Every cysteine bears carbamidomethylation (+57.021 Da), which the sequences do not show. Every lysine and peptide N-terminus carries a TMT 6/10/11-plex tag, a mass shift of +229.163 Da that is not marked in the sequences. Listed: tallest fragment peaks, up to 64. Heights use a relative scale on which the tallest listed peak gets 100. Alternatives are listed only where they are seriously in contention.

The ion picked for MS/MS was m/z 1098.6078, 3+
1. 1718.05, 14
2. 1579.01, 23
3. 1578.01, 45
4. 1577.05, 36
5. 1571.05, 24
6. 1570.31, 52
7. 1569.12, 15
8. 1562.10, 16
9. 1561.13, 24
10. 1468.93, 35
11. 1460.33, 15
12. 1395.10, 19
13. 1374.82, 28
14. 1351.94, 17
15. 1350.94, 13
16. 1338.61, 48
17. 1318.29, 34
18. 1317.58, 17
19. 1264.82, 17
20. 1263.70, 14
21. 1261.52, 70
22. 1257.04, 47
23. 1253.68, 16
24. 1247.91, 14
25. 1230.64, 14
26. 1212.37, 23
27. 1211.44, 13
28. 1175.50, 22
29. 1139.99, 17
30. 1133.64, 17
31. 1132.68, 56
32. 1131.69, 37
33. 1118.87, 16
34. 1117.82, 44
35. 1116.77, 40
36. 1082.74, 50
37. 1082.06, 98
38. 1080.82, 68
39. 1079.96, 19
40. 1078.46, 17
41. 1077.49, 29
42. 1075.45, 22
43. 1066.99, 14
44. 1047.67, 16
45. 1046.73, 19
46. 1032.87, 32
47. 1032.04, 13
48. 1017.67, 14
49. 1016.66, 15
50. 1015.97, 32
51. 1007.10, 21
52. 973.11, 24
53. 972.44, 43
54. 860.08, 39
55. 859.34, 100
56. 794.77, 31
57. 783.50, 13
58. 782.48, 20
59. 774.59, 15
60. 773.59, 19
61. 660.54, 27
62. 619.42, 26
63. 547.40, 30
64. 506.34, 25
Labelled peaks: none
Peptide candidates: none found

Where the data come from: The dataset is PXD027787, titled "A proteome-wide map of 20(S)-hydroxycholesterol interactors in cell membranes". The analysed material came from Mus musculus. The sample: strain: NIH3T3; material: cell lysate; extract: biotinylated 20(S)-hydroxycholesterol probe pulldown; method: TMT10plex labelling, real-time search. The digestion used trypsin. How were the ions fragmented? By CID. Fragment masses are of low resolution, good to about 0.5 m/z.